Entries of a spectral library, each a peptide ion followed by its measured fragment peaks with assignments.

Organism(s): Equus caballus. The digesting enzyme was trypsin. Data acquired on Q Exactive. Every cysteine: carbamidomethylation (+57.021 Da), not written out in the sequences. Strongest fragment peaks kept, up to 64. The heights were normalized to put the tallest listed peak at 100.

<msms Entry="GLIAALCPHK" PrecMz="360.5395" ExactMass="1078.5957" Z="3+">
<mz>130.066 130.087 131.118 133.043 136.076 143.082 143.118 147.113 153.070 156.077 157.097 157.134 158.093 159.113 166.061 166.086 170.097 171.113 171.149 175.119 183.113 185.129 187.072 191.067 199.144 201.124 205.082 207.125 211.109 211.145 212.107 229.118 231.125 235.119 243.117 253.129 256.166 257.129 266.161 274.123 284.172 286.177 294.156 304.150 304.187 321.156 363.214 381.224 520.287 523.244 535.266 541.255 622.299 654.340 725.377 796.414</mz>
<abundance>5 14 4 9 19 9 100 17 10 10 10 41 7 6 12 10 35 47 35 32 9 28 6 6 23 12 33 12 8 4 3 14 6 42 15 8 9 7 19 3 29 5 5 24 5 5 11 52 9 5 9 13 34 10 16 10</abundance>
<ion>"" "y1-NH3" "" "Imm-C(cam)" "" "" "a2" "y1" "" "" "" "" "" "" "" "" "" "b2" "" "" "" "" "" "" "" "" "" "" "" "" "" "" "" "" "" "" "internal IAA" "" "y2-H2O" "" "y2" "" "" "" "" "" "y3-H2O" "y3" "" "y4-H2O" "" "y4" "" "y5" "y6" "y7"</ion>
</msms>
Match probability: 0.99